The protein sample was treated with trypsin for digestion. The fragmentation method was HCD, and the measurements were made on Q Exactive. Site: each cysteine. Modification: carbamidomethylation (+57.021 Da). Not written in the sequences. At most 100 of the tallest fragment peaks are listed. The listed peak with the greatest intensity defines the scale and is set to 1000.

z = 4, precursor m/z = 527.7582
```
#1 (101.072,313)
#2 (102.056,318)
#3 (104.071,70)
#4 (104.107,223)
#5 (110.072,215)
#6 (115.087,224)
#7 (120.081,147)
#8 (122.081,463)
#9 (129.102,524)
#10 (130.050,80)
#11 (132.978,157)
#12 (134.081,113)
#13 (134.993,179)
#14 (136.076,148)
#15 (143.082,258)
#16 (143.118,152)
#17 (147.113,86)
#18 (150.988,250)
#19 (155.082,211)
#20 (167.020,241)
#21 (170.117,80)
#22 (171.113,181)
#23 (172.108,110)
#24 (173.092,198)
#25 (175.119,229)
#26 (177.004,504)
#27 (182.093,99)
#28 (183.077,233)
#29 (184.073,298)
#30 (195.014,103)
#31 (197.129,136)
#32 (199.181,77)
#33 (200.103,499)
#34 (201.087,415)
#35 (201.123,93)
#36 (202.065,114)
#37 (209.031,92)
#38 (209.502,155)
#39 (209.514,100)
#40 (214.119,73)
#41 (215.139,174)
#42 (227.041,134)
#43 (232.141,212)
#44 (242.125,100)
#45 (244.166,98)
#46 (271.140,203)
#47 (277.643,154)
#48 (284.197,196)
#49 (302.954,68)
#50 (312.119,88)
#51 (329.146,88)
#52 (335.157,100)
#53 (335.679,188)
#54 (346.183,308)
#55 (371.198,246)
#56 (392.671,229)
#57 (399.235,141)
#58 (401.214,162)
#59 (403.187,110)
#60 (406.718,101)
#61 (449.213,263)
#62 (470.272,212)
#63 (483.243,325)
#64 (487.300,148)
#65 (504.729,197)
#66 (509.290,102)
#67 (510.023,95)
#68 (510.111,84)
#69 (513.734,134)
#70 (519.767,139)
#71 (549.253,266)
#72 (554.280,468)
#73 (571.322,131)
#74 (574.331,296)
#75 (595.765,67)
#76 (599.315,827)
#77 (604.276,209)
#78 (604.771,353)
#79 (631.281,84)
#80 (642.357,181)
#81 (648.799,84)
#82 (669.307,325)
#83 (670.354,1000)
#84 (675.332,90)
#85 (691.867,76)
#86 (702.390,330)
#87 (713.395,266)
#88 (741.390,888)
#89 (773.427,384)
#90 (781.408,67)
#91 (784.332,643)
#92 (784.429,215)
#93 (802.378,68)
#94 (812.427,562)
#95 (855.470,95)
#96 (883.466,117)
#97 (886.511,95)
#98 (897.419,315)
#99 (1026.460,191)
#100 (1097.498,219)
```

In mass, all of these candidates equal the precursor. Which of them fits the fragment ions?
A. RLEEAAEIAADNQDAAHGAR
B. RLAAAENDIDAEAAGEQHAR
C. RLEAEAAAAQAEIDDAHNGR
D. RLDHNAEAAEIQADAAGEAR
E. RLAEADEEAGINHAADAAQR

Candidate C.

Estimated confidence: 99%
Assigned peaks:
- imm Q, 101.072
- imm E, 102.056
- imm H, 110.072
- int AA-CO, 115.087
- int AA, 143.082
- int AQ-CO, 172.108
- int EA-CO, 173.092
- y1, 175.119
- int EA-H2O, 183.077
- int AQ, 200.103
- int EA, 201.087
- int AAA, 214.119
- y2, 232.141
- y4(2+), 242.125
- int AAQ, 271.140
- y5(2+), 277.643
- int QAE, 329.146
- y6(2+), 335.157
- b6(2+), 335.679
- y3, 346.183
- b7(2+), 371.198
- y7(2+), 392.671
- b3, 399.235
- b8(2+), 406.718
- y8(2+), 449.213
- b4, 470.272
- y4, 483.243
- y9-H2O(2+), 504.729
- y9(2+), 513.734
- y10(2+), 549.253
- y5, 554.280
- a5, 571.322
- b5, 599.315
- y11-H2O(2+), 604.276
- y11-NH3(2+), 604.771
- a6, 642.357
- y12(2+), 648.799
- y6, 669.307
- b6, 670.354
- a7, 713.395
- b7, 741.390
- y7, 784.332
- a8, 784.429
- b8, 812.427
- a9, 855.470
- b9, 883.466
- y8, 897.419
- y9, 1026.460
- y10, 1097.498